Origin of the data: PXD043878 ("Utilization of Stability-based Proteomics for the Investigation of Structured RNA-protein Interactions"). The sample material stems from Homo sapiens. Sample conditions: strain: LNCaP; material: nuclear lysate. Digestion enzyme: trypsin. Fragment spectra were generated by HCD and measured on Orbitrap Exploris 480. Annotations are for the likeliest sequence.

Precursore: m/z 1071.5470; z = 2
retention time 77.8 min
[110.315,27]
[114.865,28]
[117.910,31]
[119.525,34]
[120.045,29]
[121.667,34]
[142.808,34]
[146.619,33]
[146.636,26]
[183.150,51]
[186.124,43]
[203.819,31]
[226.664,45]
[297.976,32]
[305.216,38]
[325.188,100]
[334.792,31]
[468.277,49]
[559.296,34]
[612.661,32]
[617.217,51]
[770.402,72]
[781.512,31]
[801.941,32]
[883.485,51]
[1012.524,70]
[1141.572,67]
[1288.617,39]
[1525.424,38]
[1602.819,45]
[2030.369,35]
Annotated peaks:
mz,ion
305.22,whole tag
325.19,internal-PLN
468.28,b1
770.40,b4
883.49,b5
1012.52,b6
1141.57,b7
1288.62,b8
First choice: [TMTpro]-YNTSIEEM[Oxidation]PLNVADLI
Confidence: 85%
Modifications: a TMTpro tag on the N-terminus and oxidation on M8
Elemental formula: C88[13C]7H153N19[15N]2O32S
Error: -4.3 ppm
Intensity explained: 38%
Cleavages seen: 6 of 15
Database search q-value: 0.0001
Source protein: Eukaryotic initiation factor 4A-I (EIF4A1, P60842)
Organism: Homo sapiens
Precursor neutral mass: 2141.079 Da
Order not fixed by the main ion series: N2-S4, P9-I16